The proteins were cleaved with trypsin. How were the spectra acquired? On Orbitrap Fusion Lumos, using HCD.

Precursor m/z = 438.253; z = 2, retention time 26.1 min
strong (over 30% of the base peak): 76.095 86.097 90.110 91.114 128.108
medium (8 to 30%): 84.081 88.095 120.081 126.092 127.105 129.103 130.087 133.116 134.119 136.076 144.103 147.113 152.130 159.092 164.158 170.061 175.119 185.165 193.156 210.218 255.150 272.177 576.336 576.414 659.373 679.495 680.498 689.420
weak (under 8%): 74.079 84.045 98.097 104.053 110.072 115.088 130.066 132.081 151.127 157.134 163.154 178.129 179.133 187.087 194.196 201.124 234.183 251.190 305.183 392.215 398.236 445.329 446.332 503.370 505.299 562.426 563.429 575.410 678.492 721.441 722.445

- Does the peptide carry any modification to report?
  Modifications to report: none.

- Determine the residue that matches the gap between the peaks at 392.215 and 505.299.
  The step is 113.084; leucine or isoleucine (L/I) has residue mass 113.084 and matches it.

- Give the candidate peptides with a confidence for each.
  WIALSSAK
P(correct): 99%

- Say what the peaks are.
  imm L/I = 86.097, a2+ = 272.177, y6+ = 576.336, imm W = 159.092, y1-H2O+ = 129.103, y1+ = 147.113, imm K-NH3 = 84.081, y7+ = 689.420, y1-NH3+ = 130.087, y4+ = 392.215, y5+ = 505.299, y2-NH3+ = 201.124, y3+ = 305.183